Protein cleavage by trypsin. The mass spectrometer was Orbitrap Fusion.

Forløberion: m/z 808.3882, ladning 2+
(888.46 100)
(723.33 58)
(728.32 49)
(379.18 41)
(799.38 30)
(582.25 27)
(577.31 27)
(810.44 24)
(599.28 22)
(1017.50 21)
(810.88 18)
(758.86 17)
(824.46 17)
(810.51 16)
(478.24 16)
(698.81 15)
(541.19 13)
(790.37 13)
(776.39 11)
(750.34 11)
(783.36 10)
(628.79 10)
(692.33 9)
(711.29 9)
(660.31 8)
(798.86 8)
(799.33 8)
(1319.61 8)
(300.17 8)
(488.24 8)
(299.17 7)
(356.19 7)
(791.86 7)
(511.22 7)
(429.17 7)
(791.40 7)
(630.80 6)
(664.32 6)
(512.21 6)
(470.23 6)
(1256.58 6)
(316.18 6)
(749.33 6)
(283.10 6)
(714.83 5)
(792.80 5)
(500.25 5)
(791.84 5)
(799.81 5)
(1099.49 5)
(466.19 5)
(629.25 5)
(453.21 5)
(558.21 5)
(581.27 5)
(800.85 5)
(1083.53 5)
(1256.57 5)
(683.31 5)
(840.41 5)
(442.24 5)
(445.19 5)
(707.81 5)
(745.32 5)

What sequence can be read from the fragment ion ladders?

Precursor (2+) at m/z 808.3882: neutral mass 1614.762 Da.

y ladder as read from the C-terminus, with water plus a proton (19.018) as the base:
y 379.18: +360.16 = a stretch that the mass alone does not identify
y 478.24: +99.06 = V
y 577.31: +99.07 = V
y 692.33: +115.02 = D
y 791.40: +99.07 = V
y 888.46: +97.06 = P
y 1017.50: +129.04 = E
Gap from the last y ion to MH+: 598.27 = a stretch that the mass alone does not identify

b series, read from the N-terminus, starting from a proton (1.007):
b 299.17: +298.16 = a stretch that the mass alone does not identify
b 356.19: +57.02 = G
b 470.23: +114.04 = N
b 599.28: +129.05 = E
b 728.32: +129.04 = E

Sequence with mass gaps: (298.16 Da)GNEEPVDVV(360.16 Da).

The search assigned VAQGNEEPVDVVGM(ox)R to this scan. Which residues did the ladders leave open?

298.16 = VAQ (calculated 298.164)
360.16 = GM(ox)R (calculated 360.158)
Whole peptide: calculated 1614.767 Da, measured 1614.762.

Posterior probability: 99%
Marked peaks:
y(8): 888.46
y(13) 2+: 723.33
b(7): 728.32
y(3): 379.18
precursor-H2O 2+: 799.38
b(6)-NH3: 582.25
y(5): 577.31
b(6): 599.28
y(9): 1017.50
y(14) 2+: 758.86
y(8)-CH4SO: 824.46
y(4): 478.24
precursor-CH4SO 2+: 776.39
y(14)-NH3 2+: 750.34
y(6): 692.33
b(7)-NH3: 711.29
b(3): 299.17
b(4): 356.19
QGNE internal: 429.17
y(7): 791.40
y(11) 2+: 630.80
b(5): 470.23
y(13)-NH3 2+: 714.83
y(9)-H2O 2+: 500.25
b(5)-NH3: 453.21
b(6)-H2O: 581.27